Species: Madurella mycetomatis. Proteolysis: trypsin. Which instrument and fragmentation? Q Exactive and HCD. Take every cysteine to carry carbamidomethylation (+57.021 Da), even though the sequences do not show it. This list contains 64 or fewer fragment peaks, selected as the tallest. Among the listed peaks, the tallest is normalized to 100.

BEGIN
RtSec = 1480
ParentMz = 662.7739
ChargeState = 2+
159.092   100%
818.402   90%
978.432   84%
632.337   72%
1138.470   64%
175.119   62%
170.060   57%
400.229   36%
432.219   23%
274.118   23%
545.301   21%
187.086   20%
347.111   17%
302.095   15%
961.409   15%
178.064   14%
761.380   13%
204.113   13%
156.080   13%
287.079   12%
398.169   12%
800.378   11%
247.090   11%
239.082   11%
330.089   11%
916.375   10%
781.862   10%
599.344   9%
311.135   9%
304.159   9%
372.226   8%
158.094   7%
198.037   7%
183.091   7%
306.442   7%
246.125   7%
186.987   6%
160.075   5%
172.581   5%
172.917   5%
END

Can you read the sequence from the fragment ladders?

Precursor neutral mass is 1323.533 Da (m/z 662.7739, charge state 2+).

With water plus a proton (19.018) as the starting point, the y ladder from the C-terminus reads:
y1 175.119: +156.101 = R
y2 304.159: +129.040 = E
y3 432.219: +128.060 = Q
y4 545.301: +113.082 = L/I
y5 632.337: +87.036 = S
y6 761.380: +129.043 = E
y7 818.402: +57.022 = G
y8 978.432: +160.030 = C(+57.02)
y9 1138.470: +160.038 = C(+57.02)
The whole peptide (MH+) lies 186.07 above the last y ion, matching W

We match the spectrum to WCCGESLQER, calculated mass 1323.534 Da. The mass differences alone cannot distinguish L from I.

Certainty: confident
Peak annotations:
- 175.119: y(1) +R
- 304.159: y(2) +E
- 432.219: y(3) +Q
- 545.301: y(4) +L
- 632.337: y(5) +S
- 761.380: y(6) +E
- 818.402: y(7) +G
- 978.432: y(8) +C
- 1138.470: y(9) +C
- 347.111: b(2) +WC
- 158.094: y(1)-NH3
- 800.378: y(7)-H2O
- 961.409: y(8)-NH3
- 159.092: immonium W